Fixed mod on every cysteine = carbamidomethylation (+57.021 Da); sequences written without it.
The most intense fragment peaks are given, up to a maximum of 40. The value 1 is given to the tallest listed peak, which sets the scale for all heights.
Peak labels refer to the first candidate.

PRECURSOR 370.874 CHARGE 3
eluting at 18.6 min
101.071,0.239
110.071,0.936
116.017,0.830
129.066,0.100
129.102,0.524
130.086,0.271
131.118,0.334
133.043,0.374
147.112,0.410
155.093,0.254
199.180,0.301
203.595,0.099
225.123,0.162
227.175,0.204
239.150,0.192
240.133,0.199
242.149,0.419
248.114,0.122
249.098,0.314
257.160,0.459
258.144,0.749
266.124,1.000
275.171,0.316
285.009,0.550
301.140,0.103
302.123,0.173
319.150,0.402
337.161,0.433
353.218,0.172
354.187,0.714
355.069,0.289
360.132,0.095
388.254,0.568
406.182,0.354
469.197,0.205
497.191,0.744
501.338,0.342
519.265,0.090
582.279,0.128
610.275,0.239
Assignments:
m/z 147.112: y1 +K
m/z 275.171: y2 +Q
m/z 388.254: y3 +L
m/z 501.338: y4 +L
m/z 266.124: b2 +HQ
m/z 337.161: b3 +A
m/z 497.191: b4 +C
m/z 249.098: b4++
m/z 610.275: b5 +L
m/z 129.102: y1-H2O
m/z 130.086: y1-NH3
m/z 257.160: y2-H2O
m/z 258.144: y2-NH3
m/z 248.114: b2-H2O
m/z 319.150: b3-H2O
m/z 469.197: a4
m/z 582.279: a5
m/z 199.180: LL-CO internal
m/z 227.175: LL internal
m/z 242.149: LQ internal
m/z 360.132: QAC internal
m/z 101.071: immonium Q
m/z 110.071: immonium H
m/z 133.043: immonium C(cam)
Candidate: HQACLLLQK (confidence 0.99)
PTMs: only the fixed ones
Elemental formula: C48H83N15O13S
Share of listed intensity explained: 68%
Backbone bonds with an ion: 7 of 8
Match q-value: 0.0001
Protein match: Myb-binding protein 1A (MYBBP1A, Q9BQG0)
Taxon: Homo sapiens
Order not fixed by the main ion series: H1-Q2

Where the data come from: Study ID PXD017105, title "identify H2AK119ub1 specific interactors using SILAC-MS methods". Source organism: Homo sapiens. Sample conditions: strain: HEK293T; material: nuclear extract pull-down; extract: mononucleosome pull-down, in-gel digest; bait: H2AK119ub1 mononucleosome and unmodified H2A mononucleosome mixed. enzyme=trypsin. Precursors were fragmented using HCD; instrument: Q Exactive.